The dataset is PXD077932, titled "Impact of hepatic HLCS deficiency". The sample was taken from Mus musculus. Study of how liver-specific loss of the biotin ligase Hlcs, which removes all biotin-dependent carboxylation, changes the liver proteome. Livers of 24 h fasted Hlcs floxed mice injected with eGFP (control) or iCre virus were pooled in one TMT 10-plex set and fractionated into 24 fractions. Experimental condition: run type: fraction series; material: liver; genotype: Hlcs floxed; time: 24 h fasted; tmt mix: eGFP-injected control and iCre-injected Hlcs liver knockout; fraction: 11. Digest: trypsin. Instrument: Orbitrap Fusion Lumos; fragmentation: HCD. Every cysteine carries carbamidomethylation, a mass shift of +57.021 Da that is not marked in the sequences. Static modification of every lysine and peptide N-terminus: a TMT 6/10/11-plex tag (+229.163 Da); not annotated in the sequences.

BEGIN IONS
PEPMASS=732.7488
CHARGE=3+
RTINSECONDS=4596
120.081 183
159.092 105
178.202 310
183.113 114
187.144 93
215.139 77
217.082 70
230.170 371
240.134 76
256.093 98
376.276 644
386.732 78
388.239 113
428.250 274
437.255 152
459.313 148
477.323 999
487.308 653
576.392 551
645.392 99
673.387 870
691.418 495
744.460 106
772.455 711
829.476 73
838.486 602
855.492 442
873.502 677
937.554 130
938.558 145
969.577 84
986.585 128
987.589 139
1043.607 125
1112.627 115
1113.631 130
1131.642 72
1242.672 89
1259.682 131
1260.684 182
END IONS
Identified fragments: 376.28 is y1, 477.32 is y2, 576.39 is y3, 691.42 is y4, 838.49 is y5, 937.55 is y6, 388.24 is b2, 487.31 is b3, 673.39 is b4, 772.46 is b5, 873.50 is b6, 986.59 is b7, 1043.61 is b8, 1259.68 is b10, 855.49 is b6-H2O, 1112.63 is b9-H2O, 459.31 is a3, 645.39 is a4, 744.46 is a5, 187.14 is TL-CO internal, 215.14 is TL internal, 217.08 is SE internal, 120.08 is F immonium, 159.09 is W immonium, 230.17 is whole tag, 938.56 is y6+i, 987.59 is b7+i, 1113.63 is b9-H2O+i, 1260.68 is b10+i
Rank 1: TGVWVTLGSEVFDVTK
ID confidence: confident
Other possibilities: n/a
Modifications: only the fixed ones
Calculated monoisotopic mass: 2195.2244 Da
Share of listed intensity explained: 87%
Cleavages seen: 13 of 15
Protein match: Sulfite oxidase, mitochondrial (Suox, Q8R086)
Position in protein: 99-114
Species: Mus musculus
Measured neutral mass: 2195.225 Da
Order not shown by the fragments: T1-G2, S9-E10